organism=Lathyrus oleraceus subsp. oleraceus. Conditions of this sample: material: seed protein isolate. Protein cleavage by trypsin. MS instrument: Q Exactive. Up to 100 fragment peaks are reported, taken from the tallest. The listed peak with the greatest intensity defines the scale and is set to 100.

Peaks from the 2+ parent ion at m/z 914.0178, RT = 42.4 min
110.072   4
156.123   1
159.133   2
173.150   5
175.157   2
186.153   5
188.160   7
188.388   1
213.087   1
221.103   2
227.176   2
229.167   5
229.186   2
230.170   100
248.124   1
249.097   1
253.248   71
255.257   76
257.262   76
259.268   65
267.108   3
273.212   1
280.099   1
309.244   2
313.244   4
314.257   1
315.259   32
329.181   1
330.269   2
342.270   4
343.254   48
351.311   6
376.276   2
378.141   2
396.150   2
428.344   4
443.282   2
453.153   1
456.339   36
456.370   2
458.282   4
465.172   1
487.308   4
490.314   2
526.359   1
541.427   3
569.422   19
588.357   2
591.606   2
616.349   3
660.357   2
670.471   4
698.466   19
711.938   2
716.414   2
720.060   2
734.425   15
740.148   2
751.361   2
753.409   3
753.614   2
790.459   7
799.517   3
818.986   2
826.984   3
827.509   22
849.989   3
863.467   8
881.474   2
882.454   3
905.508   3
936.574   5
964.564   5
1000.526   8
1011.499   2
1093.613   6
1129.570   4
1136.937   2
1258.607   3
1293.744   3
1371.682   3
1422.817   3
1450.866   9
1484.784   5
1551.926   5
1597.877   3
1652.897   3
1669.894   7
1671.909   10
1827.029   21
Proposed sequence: [TMT6plex]-ILLEEHEK[TMT6plex]ETQ
Reliability: high, 99%
Mods: a TMT 6/10/11-plex tag on the N-terminus and a TMT 6/10/11-plex tag on K8
Chemical formula: C75[13C]8H137N17[15N]2O26
Monoisotopic mass: 1826.0191 Da
Intensity explained: 48%
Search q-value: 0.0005
Protein: Cupin type-1 domain-containing protein (KIW84_056028, A0A9D4X1R0)
Peak labels:
| m/z | ion |
|---|---|
| 248.124 | y2 |
| 734.425 | y4 |
| 863.467 | y5 |
| 1000.526 | y6 |
| 1129.570 | y7 |
| 1258.607 | y8 |
| 1484.784 | y10 |
| 343.254 | b1 |
| 456.339 | b2 |
| 569.422 | b3 |
| 698.466 | b4 |
| 827.509 | b5 |
| 964.564 | b6 |
| 1093.613 | b7 |
| 1450.866 | b8 |
| 790.459 | b9²⁺ |
| 716.414 | y4-H2O |
| 315.259 | a1 |
| 428.344 | a2 |
| 541.427 | a3 |
| 670.471 | a4 |
| 799.517 | a5 |
| 936.574 | a6 |
| 905.508 | parent-NH3²⁺ |
| 1827.029 | parent |
| 378.141 | internal EEH-H2O |
| 396.150 | internal EEH |
| 588.357 | internal K[TMT6plex]ET |
| 616.349 | internal EK[TMT6plex]E |
| 753.409 | internal EHEK[TMT6plex] |
| 110.072 | imm H |
| 230.170 | tag ion |